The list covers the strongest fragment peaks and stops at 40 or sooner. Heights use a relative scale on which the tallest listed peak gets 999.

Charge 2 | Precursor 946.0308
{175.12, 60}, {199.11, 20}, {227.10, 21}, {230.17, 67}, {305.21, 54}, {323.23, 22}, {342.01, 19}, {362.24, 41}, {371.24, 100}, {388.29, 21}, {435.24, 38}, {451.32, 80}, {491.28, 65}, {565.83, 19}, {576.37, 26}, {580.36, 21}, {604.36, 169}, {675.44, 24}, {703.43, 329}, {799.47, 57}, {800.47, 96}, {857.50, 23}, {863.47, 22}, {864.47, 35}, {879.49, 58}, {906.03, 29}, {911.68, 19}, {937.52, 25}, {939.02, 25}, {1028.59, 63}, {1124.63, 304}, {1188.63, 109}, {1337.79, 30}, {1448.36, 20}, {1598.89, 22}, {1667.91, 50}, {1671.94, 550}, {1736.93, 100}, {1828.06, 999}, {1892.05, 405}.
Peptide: [+304.2071]-GELVPLDTVLDM[+15.9949]LR
Match confidence: 99%
Could also be: -
Explained intensity: 35%
Backbone bonds with an ion: 7 of 13
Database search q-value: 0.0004
Organism: Python bivittatus
Observed mass: 1890.047 Da
Residues whose order the peaks leave open: P5-D7, T8-D11, M12-L13
Ions assigned: y1+ 175.12; y3+ 435.24; y7+ 863.47; y10+ 1188.63; b1+ 362.24; b2+ 491.28; b3+ 604.36; b4+ 703.43; b7+ 1028.59; y3-CH4SO+ 371.24; y7-CH4SO+ 799.47; y10-CH4SO+ 1124.63; a3+ 576.37; a4+ 675.44; precursor-NH3++ 937.52; whole tag 305.21

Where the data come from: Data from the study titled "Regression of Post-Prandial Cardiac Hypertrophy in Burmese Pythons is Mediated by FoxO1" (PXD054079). Species of origin: Python bivittatus. Conditions of this sample: material: heart ventricle tissue; mixed: pooled feeding timepoints (TMT multiplex). Protease: trypsin. The peptides were measured on Q Exactive HF-X. Charge deconvolution was applied to those fragments whose charge was readable.